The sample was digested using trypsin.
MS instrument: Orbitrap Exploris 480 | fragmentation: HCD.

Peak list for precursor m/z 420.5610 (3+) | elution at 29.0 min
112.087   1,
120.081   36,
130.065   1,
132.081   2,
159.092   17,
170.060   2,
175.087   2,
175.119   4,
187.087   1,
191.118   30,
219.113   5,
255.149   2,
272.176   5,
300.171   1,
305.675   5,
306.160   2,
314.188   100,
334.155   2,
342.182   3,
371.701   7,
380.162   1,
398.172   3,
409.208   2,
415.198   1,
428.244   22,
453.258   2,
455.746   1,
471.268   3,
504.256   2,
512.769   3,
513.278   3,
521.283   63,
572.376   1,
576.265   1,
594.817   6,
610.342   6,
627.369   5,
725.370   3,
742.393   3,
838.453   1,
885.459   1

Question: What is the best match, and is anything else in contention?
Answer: AFWLDPAQRR, probability 99%

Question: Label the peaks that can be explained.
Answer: {"imm(R-NH3)": 112.087, "imm(F)": 120.081, "imm(W)": 159.092, "y1": 175.119, "a2": 191.118, "b2": 219.113, "internal WL-CO": 272.176, "internal WL": 300.171, "y5-NH3^2": 305.675, "internal FW-CO": 306.160, "y5^2": 314.188, "internal FW": 334.155, "y6^2": 371.701, "internal WLD": 415.198, "y7^2": 428.244, "internal PAQR": 453.258, "y8-NH3^2": 512.769, "y8^2": 521.283, "y9^2": 594.817, "y5-NH3": 610.342, "y5": 627.369, "y6-NH3": 725.370, "y6": 742.393, "y7-NH3": 838.453}